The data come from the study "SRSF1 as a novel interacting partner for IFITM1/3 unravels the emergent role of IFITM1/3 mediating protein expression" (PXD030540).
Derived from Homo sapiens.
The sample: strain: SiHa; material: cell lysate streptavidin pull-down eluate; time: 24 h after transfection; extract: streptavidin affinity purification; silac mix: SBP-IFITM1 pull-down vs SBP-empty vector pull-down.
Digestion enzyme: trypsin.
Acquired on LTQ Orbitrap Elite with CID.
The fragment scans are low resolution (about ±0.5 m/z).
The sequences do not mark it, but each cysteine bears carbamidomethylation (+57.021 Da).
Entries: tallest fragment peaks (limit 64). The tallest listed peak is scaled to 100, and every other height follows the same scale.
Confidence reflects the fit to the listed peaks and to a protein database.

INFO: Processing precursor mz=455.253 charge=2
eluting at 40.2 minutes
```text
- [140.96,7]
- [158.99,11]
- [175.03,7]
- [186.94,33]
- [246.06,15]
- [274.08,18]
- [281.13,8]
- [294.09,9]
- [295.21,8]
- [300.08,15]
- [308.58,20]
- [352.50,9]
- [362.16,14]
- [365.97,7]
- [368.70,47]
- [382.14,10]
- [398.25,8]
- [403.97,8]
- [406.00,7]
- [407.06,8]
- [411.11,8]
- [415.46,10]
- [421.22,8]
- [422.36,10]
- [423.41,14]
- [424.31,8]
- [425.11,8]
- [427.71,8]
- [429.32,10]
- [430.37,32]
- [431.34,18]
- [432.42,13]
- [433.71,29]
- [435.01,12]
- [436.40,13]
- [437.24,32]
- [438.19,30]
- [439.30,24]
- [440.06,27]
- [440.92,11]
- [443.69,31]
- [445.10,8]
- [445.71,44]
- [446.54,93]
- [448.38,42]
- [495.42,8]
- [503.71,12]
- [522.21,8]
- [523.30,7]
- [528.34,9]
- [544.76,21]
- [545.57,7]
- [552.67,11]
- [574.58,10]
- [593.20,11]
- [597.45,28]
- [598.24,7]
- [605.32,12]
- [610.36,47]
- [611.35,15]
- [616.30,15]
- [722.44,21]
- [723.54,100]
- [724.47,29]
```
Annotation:
- 281.13: y3 +GAK(+6.02)
- 382.14: y4 +T
- 495.42: y5 +L
- 610.36: y6 +D
- 723.54: y7 +L
- 362.16: y7^2
- 186.94: b2 +GE
- 300.08: b3 +L
- 528.34: b5 +DL
- 158.99: a2
- 446.54: prec-18^2
- 724.47: y7 M+1
Peptide matches: {"GELDLTGAK(+6.02)": "99%"}
Chemical formula: C32[13C]6H66N10O15
Calculated monoisotopic mass: 908.4910 Da
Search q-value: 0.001
Order not shown by the fragments: G1-E2, G7-K9